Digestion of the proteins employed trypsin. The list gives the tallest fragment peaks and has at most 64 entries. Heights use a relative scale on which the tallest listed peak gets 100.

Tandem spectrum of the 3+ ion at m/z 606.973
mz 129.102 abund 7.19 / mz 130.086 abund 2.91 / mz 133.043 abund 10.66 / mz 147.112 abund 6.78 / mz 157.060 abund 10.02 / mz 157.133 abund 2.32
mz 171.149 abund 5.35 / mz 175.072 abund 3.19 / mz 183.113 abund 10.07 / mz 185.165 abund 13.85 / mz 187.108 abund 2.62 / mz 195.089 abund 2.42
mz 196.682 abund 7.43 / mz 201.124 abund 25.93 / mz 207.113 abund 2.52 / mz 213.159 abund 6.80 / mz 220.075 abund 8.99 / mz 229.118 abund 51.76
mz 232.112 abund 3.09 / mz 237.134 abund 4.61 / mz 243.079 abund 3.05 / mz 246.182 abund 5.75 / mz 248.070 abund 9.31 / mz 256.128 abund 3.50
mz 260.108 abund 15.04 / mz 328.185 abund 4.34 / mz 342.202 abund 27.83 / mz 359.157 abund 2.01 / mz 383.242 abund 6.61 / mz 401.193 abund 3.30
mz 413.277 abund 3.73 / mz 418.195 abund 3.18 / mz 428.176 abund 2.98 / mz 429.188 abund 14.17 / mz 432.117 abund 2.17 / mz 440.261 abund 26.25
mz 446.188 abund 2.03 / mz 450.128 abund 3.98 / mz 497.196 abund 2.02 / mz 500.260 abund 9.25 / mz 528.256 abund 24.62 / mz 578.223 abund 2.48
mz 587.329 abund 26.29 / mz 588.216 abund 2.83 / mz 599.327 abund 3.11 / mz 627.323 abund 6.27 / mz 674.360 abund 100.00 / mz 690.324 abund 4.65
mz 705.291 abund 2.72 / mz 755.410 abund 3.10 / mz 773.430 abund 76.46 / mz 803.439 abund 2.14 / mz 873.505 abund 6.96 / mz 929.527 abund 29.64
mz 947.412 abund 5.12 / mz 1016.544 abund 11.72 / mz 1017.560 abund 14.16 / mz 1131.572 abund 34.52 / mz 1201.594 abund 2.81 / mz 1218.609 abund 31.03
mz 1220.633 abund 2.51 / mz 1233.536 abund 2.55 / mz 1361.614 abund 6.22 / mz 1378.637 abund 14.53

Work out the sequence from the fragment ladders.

Precursor record: m/z 606.973 | charge 3+ | neutral mass 1817.897 Da.

The y series is read from the C-terminus and starts from water plus a proton (19.018):
y1 147.112: +128.094 = K
y2 246.182: +99.070 = V
y3 383.242: +137.060 = H
y4 440.261: +57.019 = G
y5 587.329: +147.068 = F
y6 674.360: +87.031 = S
y7 773.430: +99.070 = V
y 929.527: +156.097 = possibly R, or G + V (order not shown)
y 1016.544: +87.017 = S
y 1131.572: +115.028 = a mass that would fit D
y 1218.609: +87.037 = S
y 1378.637: +160.028 = C(+57.02)
Remaining mass between the last y ion and MH+: 440.27 = a stretch that the mass alone does not identify

The b series is read from the N-terminus and starts from a proton (1.007):
b2 229.118: +228.111 = possibly D + L/I, or E + V, or M + P (order not shown)
b3 342.202: +113.084 = L/I
b 947.412: +605.210 = a stretch that the mass alone does not identify

Between the cleavages of b 342.202 and y 1378.637, by the precursor mass: 99.07 = V
Between the cleavages of b 947.412 and y 929.527, by the precursor mass: 57.03 = G
Between the cleavages of b 947.412 and y 773.430, by the precursor mass: 99.07 = V

So far the sequence reads <228.111>LVC[Carbamidomethyl]S<115.028>SGVVSFGHVK, with masses in place of the unread parts. Each L may be isoleucine.

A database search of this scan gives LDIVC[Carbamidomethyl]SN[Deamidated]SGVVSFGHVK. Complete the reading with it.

LD weighs 228.111, for the gap of 228.111.
N[Deamidated] weighs 115.027, for the gap of 115.028.
The peptide's calculated mass is 1817.898 Da.

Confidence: 98%
Ions assigned:
- 129.10: y1-H2O
- 130.09: y1-NH3
- 133.04: immonium C(cam)
- 147.11: y1
- 185.17: int(IV-CO)
- 187.11: int(VS)
- 195.09: int(GH)
- 201.12: a2
- 213.16: int(IV)
- 220.08: int(C[Carbamidomethyl]S-CO)
- 229.12: b2
- 232.11: int(VC[Carbamidomethyl]-CO)
- 237.13: int(HV)
- 246.18: y2
- 248.07: int(C[Carbamidomethyl]S)
- 260.11: int(VC[Carbamidomethyl])
- 328.19: int(DIV)
- 342.20: b3
- 359.16: int(N[Deamidated]SGV)
- 383.24: y3
- 429.19: int(SFGH)
- 440.26: y4
- 450.13: int(C[Carbamidomethyl]SN[Deamidated]S)
- 500.26: y10-NH3++
- 587.33: y5
- 674.36: y6
- 773.43: y7
- 929.53: y9
- 947.41: b9
- 1016.54: y10
- 1131.57: y11
- 1218.61: y12
- 1378.64: y13